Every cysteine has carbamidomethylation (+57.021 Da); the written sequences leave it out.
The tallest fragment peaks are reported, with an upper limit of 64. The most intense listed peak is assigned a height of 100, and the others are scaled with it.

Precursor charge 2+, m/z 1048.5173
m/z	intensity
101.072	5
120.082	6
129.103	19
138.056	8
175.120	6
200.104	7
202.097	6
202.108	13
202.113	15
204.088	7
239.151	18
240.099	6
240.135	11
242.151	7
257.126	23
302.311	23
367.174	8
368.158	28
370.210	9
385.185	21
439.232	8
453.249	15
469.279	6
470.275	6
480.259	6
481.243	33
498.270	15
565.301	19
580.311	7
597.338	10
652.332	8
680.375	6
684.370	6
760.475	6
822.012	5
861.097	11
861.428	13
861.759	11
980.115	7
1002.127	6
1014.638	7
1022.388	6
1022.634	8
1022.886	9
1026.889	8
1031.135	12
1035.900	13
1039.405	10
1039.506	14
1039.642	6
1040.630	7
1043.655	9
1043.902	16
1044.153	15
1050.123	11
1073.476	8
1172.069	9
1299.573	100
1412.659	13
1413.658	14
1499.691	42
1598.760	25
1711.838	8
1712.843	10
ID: QGAQIVSLPECFNSPYGTK
Probability: 99%
Not ruled out: none close
Chemical formula: C92H142N24O30S; Precursor mass error: +7.4 ppm; Bonds covered: 9 of 18; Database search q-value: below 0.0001; Protein match: Omega-amidase NIT2 (NIT2, Q2T9R6); Position in protein: 34-52; Taxon: Bos taurus
Peak labels: 101.072 a1 | 120.082 imm F | 129.103 y1-H2O | 200.104 int(AQ) | 240.099 b3-NH3 | 242.151 int(QI) | 257.126 b3 | 367.174 b4-H2O | 368.158 b4-NH3 | 370.210 int(GAQI) | 385.185 b4 | 470.275 a5 | 480.259 b5-H2O | 481.243 b5-NH3 | 498.270 b5 | 565.301 y5 | 580.311 b6-NH3 | 597.338 b6 | 652.332 y6 | 684.370 b7 | 1039.506 p-H2O++ | 1073.476 y9 | 1299.573 y11 | 1412.659 y12 | 1413.658 y12 iso1 | 1499.691 y13 | 1598.760 y14 | 1711.838 y15 | 1712.843 y15 iso1

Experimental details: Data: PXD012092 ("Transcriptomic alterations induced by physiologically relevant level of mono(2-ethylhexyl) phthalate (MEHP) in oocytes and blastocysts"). Taxon: Bos taurus. The study tests whether a physiologically relevant residual level of MEHP (20 nM) during in vitro maturation of bovine oocytes alters the oocytes and the blastocysts derived from them. The oocytes were matured with or without MEHP for 22 h, and a feasibility proteomic comparison was made on pools of 200 mature oocytes per group (control and MEHP). Enzyme used for proteolysis: trypsin. The data come from Q Exactive.